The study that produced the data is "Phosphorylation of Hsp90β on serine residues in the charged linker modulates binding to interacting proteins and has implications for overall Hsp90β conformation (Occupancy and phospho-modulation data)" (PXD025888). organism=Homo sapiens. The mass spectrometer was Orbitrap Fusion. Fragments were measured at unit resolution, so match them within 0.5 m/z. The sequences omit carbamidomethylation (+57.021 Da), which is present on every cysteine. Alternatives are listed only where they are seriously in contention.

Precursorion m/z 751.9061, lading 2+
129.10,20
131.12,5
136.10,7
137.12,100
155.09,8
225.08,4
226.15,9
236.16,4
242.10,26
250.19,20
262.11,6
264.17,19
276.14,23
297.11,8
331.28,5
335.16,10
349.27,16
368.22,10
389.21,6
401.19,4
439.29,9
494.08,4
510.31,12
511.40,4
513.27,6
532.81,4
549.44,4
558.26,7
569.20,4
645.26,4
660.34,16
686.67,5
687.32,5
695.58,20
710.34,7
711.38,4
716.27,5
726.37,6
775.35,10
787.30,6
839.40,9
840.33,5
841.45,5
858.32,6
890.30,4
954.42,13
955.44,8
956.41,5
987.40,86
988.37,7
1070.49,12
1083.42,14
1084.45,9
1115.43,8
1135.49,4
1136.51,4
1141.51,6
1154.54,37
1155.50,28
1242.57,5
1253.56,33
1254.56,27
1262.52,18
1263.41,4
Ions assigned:
- y1-H2O+, 137.12
- y1+, 155.09
- y2+, 226.15
- b2+, 250.19
- y3+, 297.11
- b3-H2O+, 331.28
- b3+, 349.27
- y4+, 368.22
- y5+, 439.29
- y6+, 510.31
- y6+ iso1, 511.40
- b5+, 549.44
- y14++, 695.58
- y8+, 710.34
- y8+ iso1, 711.38
- b7-H2O+, 775.35
- y9+, 839.40
- y9+ iso1, 840.33
- y10+, 954.42
- y10+ iso1, 955.44
- y11+, 1083.42
- y11+ iso1, 1084.45
- b11+, 1135.49
- y12+, 1154.54
- y12+ iso1, 1155.50
- y13+, 1253.56
- y13+ iso1, 1254.56
Proposed sequence: IK(+8.01)VAEDEAEAAAAAK(+8.01)
Conf.: almost certain, 99%
Close rivals: none
Molecular formula: C51[13C]12H107N13[15N]4O24 | Calculated mass: 1501.7959 Da | Mass error: +1.2 ppm | Explained intensity: 53% | Bonds covered: 13 of 14 | Protein: Amino acid transporter heavy chain SLC3A2 (SLC3A2, P08195) | Species: Homo sapiens | Order taken from the database: A8-E9